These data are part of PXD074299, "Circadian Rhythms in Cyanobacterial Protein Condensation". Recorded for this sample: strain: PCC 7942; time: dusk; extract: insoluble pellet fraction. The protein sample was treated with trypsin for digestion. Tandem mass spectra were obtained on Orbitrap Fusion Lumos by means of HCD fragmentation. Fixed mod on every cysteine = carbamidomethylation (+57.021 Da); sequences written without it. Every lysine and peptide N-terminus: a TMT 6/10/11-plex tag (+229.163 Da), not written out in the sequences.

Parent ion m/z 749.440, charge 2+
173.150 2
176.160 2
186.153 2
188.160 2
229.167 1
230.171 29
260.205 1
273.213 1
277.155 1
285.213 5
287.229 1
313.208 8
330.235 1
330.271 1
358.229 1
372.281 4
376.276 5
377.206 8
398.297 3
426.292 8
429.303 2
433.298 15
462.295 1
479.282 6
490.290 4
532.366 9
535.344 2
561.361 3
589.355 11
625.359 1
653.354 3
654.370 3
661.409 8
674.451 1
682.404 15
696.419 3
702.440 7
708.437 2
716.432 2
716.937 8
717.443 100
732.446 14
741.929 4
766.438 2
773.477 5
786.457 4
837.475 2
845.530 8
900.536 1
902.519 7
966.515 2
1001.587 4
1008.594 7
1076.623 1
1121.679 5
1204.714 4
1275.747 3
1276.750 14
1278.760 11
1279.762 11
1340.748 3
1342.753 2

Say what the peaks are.
- y1, 376.276
- y2, 433.298
- y3, 532.366
- y4, 661.409
- y5, 732.446
- y6, 845.530
- y7, 1008.594
- y8, 1121.679
- b1, 377.206
- b2, 490.290
- b3, 653.354
- b4, 766.438
- b5, 837.475
- b6, 966.515
- b2-CH4SO, 426.292
- b3-CH4SO, 589.355
- b4-CH4SO, 702.440
- b5-CH4SO, 773.477
- b6-CH4SO, 902.519
- b7-CH4SO, 1001.587
- a2, 462.295
- a3, 625.359
- prec-CH4SO 2+, 717.443
- tag ion, 230.171

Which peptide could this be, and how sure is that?
M(ox)LYLAEVGK
Estimated probability: 0.99

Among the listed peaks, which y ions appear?
y1, y2, y3, y4, y5, y6, y7 and y8.